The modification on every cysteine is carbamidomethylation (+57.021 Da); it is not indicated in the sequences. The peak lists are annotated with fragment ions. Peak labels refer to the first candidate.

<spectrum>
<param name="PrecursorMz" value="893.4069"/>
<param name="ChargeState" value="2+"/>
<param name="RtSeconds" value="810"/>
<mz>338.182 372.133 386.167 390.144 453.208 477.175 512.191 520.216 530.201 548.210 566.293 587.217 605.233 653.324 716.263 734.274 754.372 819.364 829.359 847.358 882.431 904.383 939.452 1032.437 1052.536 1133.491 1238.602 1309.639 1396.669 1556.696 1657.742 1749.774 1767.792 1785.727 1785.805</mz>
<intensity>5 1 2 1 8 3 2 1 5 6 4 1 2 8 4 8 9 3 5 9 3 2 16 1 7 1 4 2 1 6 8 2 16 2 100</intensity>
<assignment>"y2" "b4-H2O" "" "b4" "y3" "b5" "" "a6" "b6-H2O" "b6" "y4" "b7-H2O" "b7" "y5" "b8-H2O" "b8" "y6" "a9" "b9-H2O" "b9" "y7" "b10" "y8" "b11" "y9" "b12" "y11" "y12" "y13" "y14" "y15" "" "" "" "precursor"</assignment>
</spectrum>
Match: GATCSAGELGQTSIDYR, probability 0.99
Formula: C72H116N22O29S; Calculated mass: 1784.7999 Da; Mass error: -0.4 ppm; Intensity explained: 91%; Bond coverage: 14 of 16; From protein: ROK family protein (Amuc_0097, B2ULP8); Location: 155-171; Organism: Akkermansia muciniphila; Precursor neutral mass: 1784.799 Da

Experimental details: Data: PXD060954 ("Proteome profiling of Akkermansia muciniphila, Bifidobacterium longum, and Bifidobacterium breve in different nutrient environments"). The specimen is from Akkermansia muciniphila ATCC BAA-835. Sample conditions: strain: ATCC BAA-835; treatment: monoculture; medium: BHI base medium; material: cell pellet; time: 24 h. Proteolysis: trypsin. These spectra were measured on timsTOF Pro.